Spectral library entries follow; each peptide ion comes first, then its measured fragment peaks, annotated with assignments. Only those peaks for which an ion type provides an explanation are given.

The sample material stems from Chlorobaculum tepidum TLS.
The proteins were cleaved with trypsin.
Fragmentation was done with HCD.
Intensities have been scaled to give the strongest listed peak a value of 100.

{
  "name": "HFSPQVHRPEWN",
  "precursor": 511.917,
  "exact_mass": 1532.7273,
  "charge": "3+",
  "ms2": [[226.1185, 27, "internal-PQ"], [227.1024, 21, "internal-PE"], [257.1397, 80, "a2"], [285.1346, 100, "b2"], [319.1401, 25, "y2"], [372.1664, 71, "b3"], [469.2293, 19, "y7^2"], [486.2458, 35, "b8-18^2"], [506.2411, 37, "prec-17^3"], [581.7933, 33, "y9^2"], [597.2806, 40, "b5"], [608.3055, 43, "b10^2"], [625.3052, 22, "y10^2"], [701.3395, 51, "y5"], [821.3711, 31, "y6-17"], [838.3945, 60, "y6"], [937.4596, 44, "y7"]]
}
Certainty: 99%